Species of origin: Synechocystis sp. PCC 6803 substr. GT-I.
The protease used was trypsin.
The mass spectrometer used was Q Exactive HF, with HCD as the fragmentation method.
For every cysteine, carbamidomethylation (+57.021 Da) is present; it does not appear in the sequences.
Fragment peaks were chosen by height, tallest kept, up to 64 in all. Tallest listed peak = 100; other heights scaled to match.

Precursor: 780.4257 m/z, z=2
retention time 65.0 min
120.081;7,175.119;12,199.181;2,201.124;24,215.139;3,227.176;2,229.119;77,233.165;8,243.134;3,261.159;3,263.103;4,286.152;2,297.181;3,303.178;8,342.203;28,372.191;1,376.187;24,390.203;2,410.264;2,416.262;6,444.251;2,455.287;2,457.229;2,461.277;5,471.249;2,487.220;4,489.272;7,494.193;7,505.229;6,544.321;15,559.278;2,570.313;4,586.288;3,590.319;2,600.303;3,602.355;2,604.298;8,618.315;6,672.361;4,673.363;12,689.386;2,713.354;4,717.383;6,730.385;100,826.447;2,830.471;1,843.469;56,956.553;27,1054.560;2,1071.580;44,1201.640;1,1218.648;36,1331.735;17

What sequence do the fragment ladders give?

A neutral mass of 1558.837 Da follows from the precursor at m/z 780.4257 with charge 2+.

y series, read from the C-terminus, starting from water plus a proton (19.018):
y1 175.119: +156.101 = R
y2 303.178: +128.059 = Q
y3 416.262: +113.084 = L/I
y4 544.321: +128.059 = Q
y5 673.363: +129.042 = E
y6 730.385: +57.022 = G
y7 843.469: +113.084 = L/I
y8 956.553: +113.084 = L/I
y9 1071.580: +115.027 = D
y10 1218.648: +147.068 = F
y11 1331.735: +113.087 = L/I
MH+ - last y ion: 228.11 = a gap consistent with D + L/I, or E + V, or M + P

b ions read from the N-terminal end; the starting point is a proton (1.007):
b2 229.119: +228.112 = a gap consistent with D + L/I, or E + V, or M + P
b3 342.203: +113.084 = L/I
b4 489.272: +147.069 = F
b5 604.298: +115.026 = D
b6 717.383: +113.085 = L/I
b7 830.471: +113.088 = L/I

Combined: (228.112 Da)LFDLLGEQLQR. These steps give only the mass of each gap. Mass does not tell L from I, so L stands for either.

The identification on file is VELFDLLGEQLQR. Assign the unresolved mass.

228.112 Da is VE, whose residues add up to 228.111.
Peptide mass: 1558.836 Da (calculated).

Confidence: high
Explained peaks: 175.119: y1 | 303.178: y2 | 416.262: y3 | 544.321: y4 | 673.363: y5 | 730.385: y6 | 843.469: y7 | 956.553: y8 | 1071.580: y9 | 1218.648: y10 | 1331.735: y11 | 229.119: b2 | 342.203: b3 | 489.272: b4 | 604.298: b5 | 717.383: b6 | 830.471: b7 | 286.152: y2-NH3 | 713.354: y6-NH3 | 826.447: y7-NH3 | 1054.560: y9-NH3 | 586.288: b5-H2O | 201.124: a2 | 461.277: a4 | 689.386: a6 | 199.181: internal LL-CO | 215.139: internal EL-CO | 227.176: internal LL | 233.165: internal LF-CO | 243.134: internal EL | 261.159: internal LF | 263.103: internal FD | 372.191: internal ELF-H2O | 376.187: internal LFD | 390.203: internal ELF | 505.229: internal ELFD | 120.081: imm(F)